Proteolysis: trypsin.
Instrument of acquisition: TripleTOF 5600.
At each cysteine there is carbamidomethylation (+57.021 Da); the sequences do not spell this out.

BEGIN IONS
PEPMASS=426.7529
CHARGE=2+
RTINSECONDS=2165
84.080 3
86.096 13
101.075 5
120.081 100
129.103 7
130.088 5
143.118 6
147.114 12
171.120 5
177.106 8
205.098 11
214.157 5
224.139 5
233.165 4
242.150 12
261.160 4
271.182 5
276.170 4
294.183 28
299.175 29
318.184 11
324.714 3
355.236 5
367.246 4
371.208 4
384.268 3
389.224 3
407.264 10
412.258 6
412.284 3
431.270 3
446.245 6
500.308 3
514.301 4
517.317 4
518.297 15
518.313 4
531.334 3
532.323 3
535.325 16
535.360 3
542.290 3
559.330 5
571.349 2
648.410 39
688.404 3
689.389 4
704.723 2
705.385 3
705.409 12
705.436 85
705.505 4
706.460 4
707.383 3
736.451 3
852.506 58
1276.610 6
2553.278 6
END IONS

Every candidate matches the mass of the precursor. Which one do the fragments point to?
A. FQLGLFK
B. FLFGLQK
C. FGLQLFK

Answer: C
How many b and y ions match? 7 for A, 3 for B and 11 for C.

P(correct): 99%
Fragment matches: 147.114 is y1, 294.183 is y2, 407.264 is y3, 535.325 is y4, 648.410 is y5, 324.714 is y5++, 705.436 is y6, 205.098 is b2, 318.184 is b3, 446.245 is b4, 559.330 is b5, 129.103 is y1-H2O, 130.088 is y1-NH3, 276.170 is y2-H2O, 517.317 is y4-H2O, 518.297 is y4-NH3, 688.404 is y6-NH3, 542.290 is b5-NH3, 177.106 is a2, 531.334 is a5, 852.506 is prec, 214.157 is int(LQ-CO), 233.165 is int(LF-CO), 242.150 is int(LQ), 261.160 is int(LF), 299.175 is int(GLQ), 355.236 is int(LQL), 389.224 is int(QLF), 412.258 is int(GLQL), 84.080 is imm(K-NH3), 86.096 is imm(L/I), 120.081 is imm(F)